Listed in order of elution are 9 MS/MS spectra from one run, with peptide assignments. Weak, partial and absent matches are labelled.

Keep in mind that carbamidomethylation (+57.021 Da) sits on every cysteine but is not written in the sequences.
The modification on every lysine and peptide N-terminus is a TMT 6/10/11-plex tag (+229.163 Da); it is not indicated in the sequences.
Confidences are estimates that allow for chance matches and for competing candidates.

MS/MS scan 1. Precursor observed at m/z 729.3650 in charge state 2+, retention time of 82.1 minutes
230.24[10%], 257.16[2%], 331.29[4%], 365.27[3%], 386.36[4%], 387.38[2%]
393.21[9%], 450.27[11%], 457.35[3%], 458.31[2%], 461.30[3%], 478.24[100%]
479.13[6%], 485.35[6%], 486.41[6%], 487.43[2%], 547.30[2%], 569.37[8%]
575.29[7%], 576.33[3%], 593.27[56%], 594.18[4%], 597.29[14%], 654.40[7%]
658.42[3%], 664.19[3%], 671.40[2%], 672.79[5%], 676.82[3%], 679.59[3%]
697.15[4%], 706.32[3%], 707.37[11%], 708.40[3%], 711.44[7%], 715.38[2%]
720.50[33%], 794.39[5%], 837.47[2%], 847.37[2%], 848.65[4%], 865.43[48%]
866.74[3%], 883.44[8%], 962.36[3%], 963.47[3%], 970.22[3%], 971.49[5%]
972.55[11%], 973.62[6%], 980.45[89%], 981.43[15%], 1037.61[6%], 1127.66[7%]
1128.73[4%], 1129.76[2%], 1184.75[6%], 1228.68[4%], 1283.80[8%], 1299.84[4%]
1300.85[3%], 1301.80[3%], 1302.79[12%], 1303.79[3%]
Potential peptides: {"TFDNSAN(+0.98)GFVR": "85%", "another sequence or form": "15%"}
Modified residues: deamidation on N7 | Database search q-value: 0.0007 | From protein: 6-deoxyerythronolide-B synthase EryA1 (PAPYR_2110, A0ABQ8UUU9) | Measured neutral mass: 1456.715 Da
Interpreted peaks: 257.16: y2-NH3, 331.29: b1, 450.27: a2, 478.24: y4, 479.13: y4 M+1, 593.27: y5, 594.18: y5 M+1, 707.37: b4, 708.40: b4 M+1, 720.50: parent-H2O++, 794.39: b5, 837.47: a6, 865.43: y8, 980.45: y9, 981.43: y9 M+1, 1037.61: b8, 1127.66: y10, 1128.73: y10 M+1

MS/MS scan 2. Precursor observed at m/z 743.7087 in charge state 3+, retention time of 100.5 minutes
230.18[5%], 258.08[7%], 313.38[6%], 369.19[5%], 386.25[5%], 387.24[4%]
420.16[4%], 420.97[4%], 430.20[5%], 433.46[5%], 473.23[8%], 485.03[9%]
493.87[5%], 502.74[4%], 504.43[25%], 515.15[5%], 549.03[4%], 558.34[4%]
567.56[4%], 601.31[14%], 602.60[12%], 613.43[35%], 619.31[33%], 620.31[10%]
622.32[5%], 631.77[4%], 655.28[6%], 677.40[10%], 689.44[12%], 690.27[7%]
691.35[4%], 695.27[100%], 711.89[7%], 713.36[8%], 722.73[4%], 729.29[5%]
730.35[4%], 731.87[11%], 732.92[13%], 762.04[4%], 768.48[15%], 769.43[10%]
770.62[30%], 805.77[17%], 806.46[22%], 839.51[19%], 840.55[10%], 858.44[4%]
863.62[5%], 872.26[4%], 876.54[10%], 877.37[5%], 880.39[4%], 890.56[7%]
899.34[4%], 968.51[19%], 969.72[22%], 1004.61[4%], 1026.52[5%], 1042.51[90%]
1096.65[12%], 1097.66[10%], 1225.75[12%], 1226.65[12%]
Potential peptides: {"YFN(+0.98)IAEQEQEGADKQ": "95%"}
Modified residues: deamidation on N3 | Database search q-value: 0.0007 | From protein: Large ribosomal subunit protein eL22 (PAPYR_1076, A0ABQ8UVK2) | Measured neutral mass: 2228.104 Da
Interpreted peaks: 485.03: b6++, 493.87: y7-H2O++, 502.74: y7++, 504.43: y2, 549.03: b7++, 558.34: y8-H2O++, 567.56: y8++, 601.31: y3-H2O, 613.43: b8++, 619.31: y3, 620.31: y3 M+1, 622.32: y9-H2O++, 655.28: b3, 677.40: b9++, 732.92: b10-H2O++, 768.48: b4, 770.62: b11++, 805.77: b12++, 839.51: b5, 840.55: b5 M+1, 858.44: y6-H2O, 863.62: b13++, 876.54: y6, 877.37: y6 M+1, 968.51: b6, 1004.61: y7, 1042.51: b14++, 1096.65: b7, 1097.66: b7 M+1, 1225.75: b8

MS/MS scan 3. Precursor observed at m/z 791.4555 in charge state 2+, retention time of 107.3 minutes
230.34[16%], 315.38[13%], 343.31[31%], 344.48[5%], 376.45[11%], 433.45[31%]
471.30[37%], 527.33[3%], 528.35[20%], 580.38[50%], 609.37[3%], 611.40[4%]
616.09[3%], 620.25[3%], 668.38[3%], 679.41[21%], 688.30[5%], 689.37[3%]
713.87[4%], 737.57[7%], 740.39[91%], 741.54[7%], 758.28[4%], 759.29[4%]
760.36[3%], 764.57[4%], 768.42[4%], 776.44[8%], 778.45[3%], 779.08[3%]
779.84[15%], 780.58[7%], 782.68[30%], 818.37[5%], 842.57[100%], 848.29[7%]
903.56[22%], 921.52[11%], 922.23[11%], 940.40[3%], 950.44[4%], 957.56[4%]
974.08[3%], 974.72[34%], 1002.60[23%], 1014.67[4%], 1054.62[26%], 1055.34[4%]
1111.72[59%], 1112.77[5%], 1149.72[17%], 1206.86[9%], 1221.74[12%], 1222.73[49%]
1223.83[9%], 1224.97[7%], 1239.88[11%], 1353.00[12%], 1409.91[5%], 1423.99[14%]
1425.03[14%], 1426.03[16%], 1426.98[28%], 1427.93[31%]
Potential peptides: {"IQGPN(+0.98)YVFGK": "99%"}
Modified residues: deamidation on N5 | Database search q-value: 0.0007 | Measured neutral mass: 1580.896 Da
Interpreted peaks: 315.38: a1, 343.31: b1, 376.45: y1, 433.45: y2, 471.30: b2, 528.35: b3, 580.38: y3, 679.41: y4, 740.39: b5, 741.54: b5 M+1, 782.68: parent-H2O++, 842.57: y5, 903.56: b6, 957.56: y6, 1002.60: b7, 1054.62: y7, 1111.72: y8, 1112.77: y8 M+1, 1149.72: b8, 1206.86: b9, 1221.74: y9-H2O, 1222.73: y9-NH3, 1223.83: y9-NH3 M+1, 1239.88: y9

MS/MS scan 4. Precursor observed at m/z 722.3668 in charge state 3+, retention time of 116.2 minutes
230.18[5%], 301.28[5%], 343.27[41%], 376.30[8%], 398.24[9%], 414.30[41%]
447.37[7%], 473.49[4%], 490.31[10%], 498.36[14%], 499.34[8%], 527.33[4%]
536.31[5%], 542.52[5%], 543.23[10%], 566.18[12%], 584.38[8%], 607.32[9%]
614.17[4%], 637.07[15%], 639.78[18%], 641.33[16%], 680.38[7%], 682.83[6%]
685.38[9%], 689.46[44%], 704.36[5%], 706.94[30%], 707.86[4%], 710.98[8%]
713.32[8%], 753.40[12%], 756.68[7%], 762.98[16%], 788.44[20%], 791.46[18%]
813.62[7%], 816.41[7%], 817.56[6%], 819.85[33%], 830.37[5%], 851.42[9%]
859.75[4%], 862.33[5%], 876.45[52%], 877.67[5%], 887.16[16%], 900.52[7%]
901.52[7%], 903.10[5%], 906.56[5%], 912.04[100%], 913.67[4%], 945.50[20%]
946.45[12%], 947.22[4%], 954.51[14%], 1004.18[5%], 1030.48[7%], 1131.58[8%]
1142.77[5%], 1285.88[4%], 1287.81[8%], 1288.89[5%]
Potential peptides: {"NAQTDAN(+0.98)GEFVFGGLAPAR": "95%"}
Modified residues: deamidation on N7 | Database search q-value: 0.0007 | From protein: Nodal modulator 3 (PAPYR_3891, A0ABQ8UQM5) | Measured neutral mass: 2164.079 Da
Interpreted peaks: 343.27: y3, 398.24: b2-NH3, 414.30: y4, 527.33: y5, 543.23: b3, 566.18: b9++, 584.38: y6, 639.78: b10++, 641.33: y7, 680.38: b11-H2O++, 689.46: b11++, 762.98: b12++, 788.44: y8, 791.46: b13++, 819.85: b14++, 830.37: b6, 945.50: b7, 946.45: b7 M+1, 1131.58: b9

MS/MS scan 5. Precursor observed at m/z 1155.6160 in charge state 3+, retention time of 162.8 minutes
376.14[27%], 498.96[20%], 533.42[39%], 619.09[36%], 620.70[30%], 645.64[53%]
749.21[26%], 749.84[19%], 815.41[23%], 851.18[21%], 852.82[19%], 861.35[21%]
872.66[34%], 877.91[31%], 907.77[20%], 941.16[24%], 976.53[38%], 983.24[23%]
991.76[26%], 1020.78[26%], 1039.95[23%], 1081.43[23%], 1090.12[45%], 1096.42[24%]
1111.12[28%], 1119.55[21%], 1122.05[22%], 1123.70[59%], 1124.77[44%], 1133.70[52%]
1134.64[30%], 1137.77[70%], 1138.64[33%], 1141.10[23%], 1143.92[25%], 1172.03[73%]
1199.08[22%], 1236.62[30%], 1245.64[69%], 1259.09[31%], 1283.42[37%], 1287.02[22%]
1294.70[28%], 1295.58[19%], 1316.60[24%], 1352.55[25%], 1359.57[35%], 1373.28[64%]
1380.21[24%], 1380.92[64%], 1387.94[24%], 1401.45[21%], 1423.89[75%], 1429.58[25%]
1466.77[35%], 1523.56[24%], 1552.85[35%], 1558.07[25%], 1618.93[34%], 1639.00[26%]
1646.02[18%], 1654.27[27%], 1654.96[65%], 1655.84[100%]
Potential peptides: {"GQTW(+3.99)GGSLIRPEATGYGLTYFVQEMLK": "85%", "another sequence or form": "15%"}
Modified residues: oxidation to kynurenine on W4 | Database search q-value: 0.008 | Measured neutral mass: 3463.826 Da
Interpreted peaks: 376.14: y1, 620.70: y3, 645.64: b10++, 861.35: y12++, 976.53: y6, 983.24: b17++, 1020.78: b8, 1039.95: b18++ or y16++, 1090.12: b19++, 1123.70: y7, 1124.77: y7 M+1, 1133.70: b9, 1134.64: b9 M+1, 1172.03: b20++, 1294.70: b22++, 1380.21: y23++, 1387.94: y9, 1558.07: y11

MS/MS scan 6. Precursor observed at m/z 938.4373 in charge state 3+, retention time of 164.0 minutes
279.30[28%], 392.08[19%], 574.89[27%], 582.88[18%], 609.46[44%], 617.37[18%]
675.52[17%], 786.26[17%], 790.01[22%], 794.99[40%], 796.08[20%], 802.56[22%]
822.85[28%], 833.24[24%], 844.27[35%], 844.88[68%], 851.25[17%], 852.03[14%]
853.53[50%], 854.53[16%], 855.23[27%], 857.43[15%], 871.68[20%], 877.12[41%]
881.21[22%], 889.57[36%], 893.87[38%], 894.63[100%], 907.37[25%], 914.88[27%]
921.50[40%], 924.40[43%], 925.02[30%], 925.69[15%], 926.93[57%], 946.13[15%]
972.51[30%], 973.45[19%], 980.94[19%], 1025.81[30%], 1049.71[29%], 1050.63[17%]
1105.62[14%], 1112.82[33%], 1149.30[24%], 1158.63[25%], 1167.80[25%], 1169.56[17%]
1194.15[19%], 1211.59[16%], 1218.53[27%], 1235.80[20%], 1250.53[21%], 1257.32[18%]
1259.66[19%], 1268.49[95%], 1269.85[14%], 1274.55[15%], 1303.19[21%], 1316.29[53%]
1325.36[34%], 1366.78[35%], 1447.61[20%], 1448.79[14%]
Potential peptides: {"LLGTDFSNASMYDGSTACTEAILM(+15.99)": "90%"}
Modified residues: oxidation on M24 | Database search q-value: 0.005 | Measured neutral mass: 2812.290 Da
Interpreted peaks: 279.30: y2, 675.52: y6-H2O, 853.53: y7, 854.53: y7 M+1, 924.40: y8, 1025.81: y9, 1049.71: a8, 1112.82: y10, 1169.56: y11, 1211.59: b21++, 1235.80: b10, 1268.49: b22++, 1366.78: b11, 1447.61: y13, 1448.79: y13 M+1

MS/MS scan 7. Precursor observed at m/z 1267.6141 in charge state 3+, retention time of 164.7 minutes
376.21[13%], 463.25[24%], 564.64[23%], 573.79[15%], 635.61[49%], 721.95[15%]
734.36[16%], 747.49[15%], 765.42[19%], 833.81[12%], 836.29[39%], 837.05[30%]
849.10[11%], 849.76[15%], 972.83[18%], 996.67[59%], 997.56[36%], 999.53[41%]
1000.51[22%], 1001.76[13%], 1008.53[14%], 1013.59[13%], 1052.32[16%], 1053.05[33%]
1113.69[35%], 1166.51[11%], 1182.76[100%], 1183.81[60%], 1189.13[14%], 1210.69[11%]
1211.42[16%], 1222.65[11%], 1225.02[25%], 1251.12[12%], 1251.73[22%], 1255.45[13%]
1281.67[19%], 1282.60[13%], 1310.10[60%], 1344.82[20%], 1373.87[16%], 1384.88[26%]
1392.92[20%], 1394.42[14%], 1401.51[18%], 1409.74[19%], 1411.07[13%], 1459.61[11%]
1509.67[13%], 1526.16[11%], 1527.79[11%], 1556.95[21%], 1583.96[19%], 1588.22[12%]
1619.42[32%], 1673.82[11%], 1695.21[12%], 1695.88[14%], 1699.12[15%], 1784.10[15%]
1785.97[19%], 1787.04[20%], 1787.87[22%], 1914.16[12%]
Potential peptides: {"FTTSVAYNN(+0.98)GSGDQIACGAMDGAVSVFDVATSK with an M+1 precursor": "80%", "FTTSVAYNNGSGDQ(+0.98)IACGAMDGAVSVFDVATSK with an M+1 precursor": "5%", "FTTSVAYN(+0.98)NGSGDQIACGAMDGAVSVFDVATSK with an M+1 precursor": "5%"}
From protein: WD repeat protein 61 (PAPYR_2648, A0ABQ8UQR9) | Measured neutral mass: 3799.820 Da (M+1 peak)
Interpreted peaks, taking the likeliest candidate: 376.21: y1, 463.25: y2, 564.64: y3, 635.61: y4, 734.36: y5, 747.49: b5-H2O, 765.42: b5, 836.29: b6, 849.76: y6, 972.83: y17++, 996.67: y7, 997.56: y7 M+1, 999.53: b7, 1000.51: b7 M+1, 1113.69: b8, 1182.76: y9, 1183.81: y9 M+1, 1210.69: b9-H2O, 1225.02: b22++, 1251.12: b23-H2O++, 1281.67: y10, 1282.60: y10 M+1, 1401.51: y26++, 1409.74: y12, 1527.79: b13-NH3, 1784.10: y16, 1785.97: b15, 1787.04: b15 M+1

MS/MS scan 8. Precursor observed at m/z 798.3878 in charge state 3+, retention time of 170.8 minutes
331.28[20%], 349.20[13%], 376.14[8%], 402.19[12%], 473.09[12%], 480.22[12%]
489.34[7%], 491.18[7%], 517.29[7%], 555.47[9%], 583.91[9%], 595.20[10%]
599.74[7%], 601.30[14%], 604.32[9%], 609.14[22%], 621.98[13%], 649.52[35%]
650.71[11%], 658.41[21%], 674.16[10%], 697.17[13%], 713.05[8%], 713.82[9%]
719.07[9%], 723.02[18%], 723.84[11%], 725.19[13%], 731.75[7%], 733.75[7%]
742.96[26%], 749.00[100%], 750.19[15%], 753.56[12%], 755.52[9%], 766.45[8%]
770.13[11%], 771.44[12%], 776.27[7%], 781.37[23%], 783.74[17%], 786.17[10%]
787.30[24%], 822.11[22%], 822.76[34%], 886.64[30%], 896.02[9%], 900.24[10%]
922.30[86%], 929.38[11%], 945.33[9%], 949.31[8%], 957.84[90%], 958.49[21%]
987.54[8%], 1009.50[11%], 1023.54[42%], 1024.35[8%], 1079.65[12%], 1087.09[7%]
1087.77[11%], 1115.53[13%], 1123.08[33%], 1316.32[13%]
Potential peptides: {"GFGYVSFQTVEQAQAAMQAM": "90%"}
Modified residues: only the fixed ones | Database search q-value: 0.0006 | From protein: Nucleolin S homeolog (PAPYR_8034, A0ABQ8UBH7) | Measured neutral mass: 2392.142 Da
Interpreted peaks: 349.20: y3, 480.22: y4, 491.18: b3, 649.52: b10-H2O++, 658.41: b10++, 713.82: b11-H2O++, 723.02: b11++, 787.30: b12++, 822.76: b13++, 886.64: b14++, 922.30: b15++, 949.31: y9, 957.84: b16++, 987.54: b7, 1087.09: b18++, 1115.53: b8

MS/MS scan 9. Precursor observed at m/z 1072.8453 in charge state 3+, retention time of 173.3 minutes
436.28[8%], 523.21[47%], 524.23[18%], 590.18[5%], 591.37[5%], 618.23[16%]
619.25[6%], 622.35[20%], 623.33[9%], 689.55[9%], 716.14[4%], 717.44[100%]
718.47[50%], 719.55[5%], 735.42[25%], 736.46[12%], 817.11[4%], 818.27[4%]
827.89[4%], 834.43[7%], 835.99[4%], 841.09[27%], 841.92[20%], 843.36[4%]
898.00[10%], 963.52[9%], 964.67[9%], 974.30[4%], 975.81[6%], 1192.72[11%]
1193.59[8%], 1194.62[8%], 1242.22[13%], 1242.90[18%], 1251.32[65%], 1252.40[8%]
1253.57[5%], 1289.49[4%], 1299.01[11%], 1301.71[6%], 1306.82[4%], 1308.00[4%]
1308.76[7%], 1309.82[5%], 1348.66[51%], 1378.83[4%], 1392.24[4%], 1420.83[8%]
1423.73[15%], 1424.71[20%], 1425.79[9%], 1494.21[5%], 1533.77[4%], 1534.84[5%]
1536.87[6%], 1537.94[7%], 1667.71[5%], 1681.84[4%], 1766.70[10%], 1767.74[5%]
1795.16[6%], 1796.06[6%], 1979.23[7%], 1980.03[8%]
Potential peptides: {"IGAFVPCDGCLN(+0.98)FIDDNDEVLVSGFGR": "45%", "IGAFVPCDGCLNFIDDN(+0.98)DEVLVSGFGR": "40%", "another sequence or form": "15%"}
From protein: 40S ribosomal protein S23 (PAPYR_5331, A0ABQ8UK59) | Measured neutral mass: 3215.514 Da
Interpreted peaks, taking the likeliest candidate: 436.28: y4, 523.21: y5, 524.23: y5 M+1, 618.23: b4, 619.25: b4 M+1, 622.35: y6, 623.33: y6 M+1, 689.55: a5, 717.44: b5, 718.47: b5 M+1, 735.42: y7, 736.46: y7 M+1, 834.43: y8, 898.00: b14++, 963.52: y9, 1534.84: b12, 1681.84: b13

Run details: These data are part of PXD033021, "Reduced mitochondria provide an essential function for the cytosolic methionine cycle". Species of origin: Paratrimastix pyriformis. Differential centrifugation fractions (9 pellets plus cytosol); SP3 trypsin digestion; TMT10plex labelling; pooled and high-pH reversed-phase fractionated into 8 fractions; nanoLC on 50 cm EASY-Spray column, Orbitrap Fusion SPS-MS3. Experimental condition: material: cells; tmt channels: differential centrifugation subcellular fractions (LOPIT). Enzymatic digestion was performed using trypsin. Fragment spectra were generated by CID and measured on Orbitrap Fusion. MS2 resolution: low (0.5 m/z tolerance).